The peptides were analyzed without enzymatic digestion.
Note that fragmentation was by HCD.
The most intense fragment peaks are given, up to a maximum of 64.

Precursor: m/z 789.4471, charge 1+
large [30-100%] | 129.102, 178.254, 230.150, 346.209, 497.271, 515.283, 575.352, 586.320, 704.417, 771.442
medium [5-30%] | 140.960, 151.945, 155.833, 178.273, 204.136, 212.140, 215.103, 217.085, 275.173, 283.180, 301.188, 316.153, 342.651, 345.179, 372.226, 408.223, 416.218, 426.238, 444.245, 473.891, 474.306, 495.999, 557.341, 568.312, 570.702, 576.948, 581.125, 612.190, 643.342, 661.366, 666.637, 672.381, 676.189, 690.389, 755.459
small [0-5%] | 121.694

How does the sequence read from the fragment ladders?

A neutral mass of 788.440 Da follows from the precursor at m/z 789.4471 with charge 1+.

Starting from water plus a proton (19.018), the y series reads from the C-terminus:
y2 204.136: +185.118 = a mass that would fit G + K
y3 275.173: +71.037 = A
y4 346.209: +71.036 = A
y5 474.306: +128.097 = K
y6 575.352: +101.046 = T
y7 690.389: +115.037 = D
Intact peptide (MH+) less the final y ion: 99.06 = V

The b ions, taken from the N-terminus, build up from a proton (1.007):
b2 215.103: +214.096 = a mass that would fit D + V
b3 316.153: +101.050 = T
b4 444.245: +128.092 = K
b5 515.283: +71.038 = A
b6 586.320: +71.037 = A
b7 643.342: +57.022 = G
Delta (MH+ - H2O - last b): 128.09 = K

The peptide matched here is VDTKAAGK; its mass is calculated as 788.439 Da.

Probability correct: 0.99
Marked peaks:
m/z 204.14: y2
m/z 275.17: y3
m/z 346.21: y4
m/z 474.31: y5
m/z 575.35: y6
m/z 690.39: y7
m/z 215.10: b2
m/z 316.15: b3
m/z 444.25: b4
m/z 515.28: b5
m/z 586.32: b6
m/z 643.34: b7
m/z 129.10: y1-H2O
m/z 557.34: y6-H2O
m/z 426.24: b4-H2O
m/z 497.27: b5-H2O
m/z 568.31: b6-H2O
m/z 771.44: parent-H2O
m/z 212.14: internal-TK-H2O
m/z 230.15: internal-TK
m/z 301.19: internal-TKA
m/z 345.18: internal-DTK
m/z 372.23: internal-TKAA
m/z 416.22: internal-DTKA